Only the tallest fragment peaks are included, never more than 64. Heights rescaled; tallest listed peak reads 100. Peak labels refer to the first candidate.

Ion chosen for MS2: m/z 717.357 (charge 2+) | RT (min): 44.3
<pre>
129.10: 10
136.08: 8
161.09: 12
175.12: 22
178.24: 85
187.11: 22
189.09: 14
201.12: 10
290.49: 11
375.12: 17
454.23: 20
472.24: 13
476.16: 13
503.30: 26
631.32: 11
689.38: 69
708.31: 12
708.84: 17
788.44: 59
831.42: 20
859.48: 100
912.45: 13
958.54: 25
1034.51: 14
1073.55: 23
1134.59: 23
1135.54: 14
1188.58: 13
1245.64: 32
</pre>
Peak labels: 161.09 = a2, 175.12 = y1, 189.09 = b2, 476.16 = b5, 503.30 = y5, 689.38 = y6, 708.84 = precursor-NH3^2+, 788.44 = y7, 859.48 = y8, 958.54 = y9, 1073.55 = y10, 1188.58 = y11, 1245.64 = y12
Possible peptides:
* TSGDDVAVWASGLR (secure, 99%)
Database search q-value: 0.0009 | Protein: Uncharacterized protein (I4F81_005970, A0ACC3BZW3) | Order not fixed by the main ion series: T1-S2, A10-L13

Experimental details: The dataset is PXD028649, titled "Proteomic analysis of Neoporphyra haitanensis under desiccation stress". The sample analysed here came from Pyropia haitanensis. Freeze-dried thalli lysed in SDT buffer, acetone-precipitated, trypsin-digested, desalted; peptides fractionated and analysed by nano-LC (Easy-nLC 1200, PepMap C18) MS/MS on an Orbitrap Fusion Lumos; label-free quantification. Digestion was done with trypsin. Acquisition: HCD on Orbitrap Fusion Lumos.